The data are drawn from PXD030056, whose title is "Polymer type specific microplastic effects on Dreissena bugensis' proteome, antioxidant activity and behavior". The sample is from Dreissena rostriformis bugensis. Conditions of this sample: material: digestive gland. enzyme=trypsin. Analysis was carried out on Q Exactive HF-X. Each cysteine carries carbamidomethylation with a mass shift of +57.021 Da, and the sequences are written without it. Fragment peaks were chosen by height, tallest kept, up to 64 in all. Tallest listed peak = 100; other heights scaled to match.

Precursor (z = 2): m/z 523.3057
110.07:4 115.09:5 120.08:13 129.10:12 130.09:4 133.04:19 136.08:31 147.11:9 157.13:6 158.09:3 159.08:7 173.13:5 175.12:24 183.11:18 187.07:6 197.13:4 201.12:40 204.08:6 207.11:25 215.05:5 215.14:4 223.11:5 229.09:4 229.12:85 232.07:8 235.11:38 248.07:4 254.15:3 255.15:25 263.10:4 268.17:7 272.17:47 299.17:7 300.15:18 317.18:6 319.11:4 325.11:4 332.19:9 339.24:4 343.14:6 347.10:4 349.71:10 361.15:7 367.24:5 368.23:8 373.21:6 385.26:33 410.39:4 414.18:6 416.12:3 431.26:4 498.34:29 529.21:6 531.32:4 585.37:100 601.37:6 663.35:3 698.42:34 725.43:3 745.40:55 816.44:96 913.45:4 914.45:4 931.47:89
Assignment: YALPGLVGQK
Estimated confidence: strong, 85%
Mods: none; Elemental formula: C49H80N12O13; Theoretical neutral mass: 1044.5968 Da; Error: +0.1 ppm; Intensity explained: 17%; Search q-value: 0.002; From protein: Outer dense fiber protein 3 (DPMN_052261, A0A9D4CL53); Protein positions: 23-32; Measured neutral mass: 1044.597 Da; Termini: one end was not made by the enzyme; Order not shown by the fragments: Y1-A2, G5-L6, G8-Q9
Assignments:
129.10 → y1-H2O
130.09 → y1-NH3
136.08 → Y immonium
147.11 → y1
207.11 → a2
235.11 → b2
332.19 → y3
349.71 → y7^2
431.26 → y4
601.37 → y6
698.42 → y7